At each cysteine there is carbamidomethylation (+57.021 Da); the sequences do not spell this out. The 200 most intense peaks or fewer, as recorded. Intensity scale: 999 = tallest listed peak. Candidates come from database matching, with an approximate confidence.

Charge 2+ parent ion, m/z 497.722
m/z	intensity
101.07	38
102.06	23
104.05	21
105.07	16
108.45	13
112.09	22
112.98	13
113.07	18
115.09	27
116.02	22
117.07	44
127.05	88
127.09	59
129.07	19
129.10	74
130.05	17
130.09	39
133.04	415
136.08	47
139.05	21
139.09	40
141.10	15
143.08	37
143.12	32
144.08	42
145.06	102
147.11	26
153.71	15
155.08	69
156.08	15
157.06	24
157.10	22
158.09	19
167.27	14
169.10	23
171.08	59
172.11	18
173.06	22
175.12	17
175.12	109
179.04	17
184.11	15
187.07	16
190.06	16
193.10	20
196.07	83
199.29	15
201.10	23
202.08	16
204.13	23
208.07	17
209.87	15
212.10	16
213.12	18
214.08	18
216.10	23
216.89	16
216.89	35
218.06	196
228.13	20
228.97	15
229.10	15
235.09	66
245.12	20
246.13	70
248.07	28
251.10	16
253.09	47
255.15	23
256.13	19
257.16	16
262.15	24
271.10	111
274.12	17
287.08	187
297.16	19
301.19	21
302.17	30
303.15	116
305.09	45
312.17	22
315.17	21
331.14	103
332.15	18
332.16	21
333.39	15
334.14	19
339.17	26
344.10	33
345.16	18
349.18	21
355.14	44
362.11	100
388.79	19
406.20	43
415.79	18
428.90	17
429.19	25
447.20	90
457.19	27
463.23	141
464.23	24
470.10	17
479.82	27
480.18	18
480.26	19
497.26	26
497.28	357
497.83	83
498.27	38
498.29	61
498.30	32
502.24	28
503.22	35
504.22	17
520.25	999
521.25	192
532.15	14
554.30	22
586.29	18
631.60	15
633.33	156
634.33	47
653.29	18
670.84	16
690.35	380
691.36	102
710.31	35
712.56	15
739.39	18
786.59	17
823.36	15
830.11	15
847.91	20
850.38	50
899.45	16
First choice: GSCGIGGGSSR
How sure: 99%
Alternative assignments: none
Matched intensity: 55%
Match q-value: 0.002
Ion assignments: y6 (520.25), immonium C(cam) (133.04), y8 (690.35), int(CG) (218.06), y6 13C (521.25), b3-H2O (287.08), y7 (633.33), y5 (463.23), y1 (175.12), int(CGI) (331.14), y8 13C (691.36), b2 (145.06), b4 (362.11), b2-H2O (127.05), y9 (850.38), y7 13C (634.33), b3 (305.09), a2 (117.07), y4 (406.20), y6-NH3 (503.22), b4-H2O (344.10), y6-H2O (502.24), int(SC) (248.07), b5-H2O (457.19), y5 13C (464.23), y2 (262.15), immonium R-NH3 (112.09), y3-NH3 (332.16), y3 (349.18), int(GIG) (228.13), y2-NH3 (245.12), y1-NH3 (158.09), int(CGI) 13C (332.15), y6-NH3 13C (504.22), int(CG-CO) (190.06), int(GGS) (202.08)

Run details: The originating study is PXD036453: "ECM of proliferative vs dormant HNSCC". Species listed for the study: Homo sapiens and Mus musculus. Conditions of this sample: strain: HEp3; material: tumor xenograft; health: head and neck squamous cell carcinoma; tumor state: dormant; extract: decellularized ECM-enriched insoluble fraction. Proteolysis was carried out with trypsin. Instrument = LTQ Orbitrap Velos.